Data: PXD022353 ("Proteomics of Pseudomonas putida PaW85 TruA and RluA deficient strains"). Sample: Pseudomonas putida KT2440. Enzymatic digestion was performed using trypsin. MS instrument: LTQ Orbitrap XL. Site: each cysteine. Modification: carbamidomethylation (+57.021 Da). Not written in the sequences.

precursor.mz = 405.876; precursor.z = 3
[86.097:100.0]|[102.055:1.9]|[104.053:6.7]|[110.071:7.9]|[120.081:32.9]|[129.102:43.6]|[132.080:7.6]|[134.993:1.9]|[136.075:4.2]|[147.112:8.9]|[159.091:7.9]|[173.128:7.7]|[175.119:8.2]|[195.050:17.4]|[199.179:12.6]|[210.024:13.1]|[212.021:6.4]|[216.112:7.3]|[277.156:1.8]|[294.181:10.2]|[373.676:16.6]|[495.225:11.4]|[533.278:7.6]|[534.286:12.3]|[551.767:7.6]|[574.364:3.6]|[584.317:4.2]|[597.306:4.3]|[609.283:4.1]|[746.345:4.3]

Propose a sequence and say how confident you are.
ILGWHDAEFK, probability 0.99

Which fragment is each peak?
Imm-L/I at 86.10 | y1-H2O at 129.10 | Imm-F at 120.08 | y6²⁺ at 373.68 | a2 at 199.18 | y8²⁺ at 495.23 | y2 at 294.18 | y1 at 147.11 | Imm-H at 110.07 | Imm-W at 159.09 | y9²⁺ at 551.77 | y6 at 746.35 | y5 at 609.28 | Imm-E at 102.06 | y2-NH3 at 277.16

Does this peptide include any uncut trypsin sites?
Zero.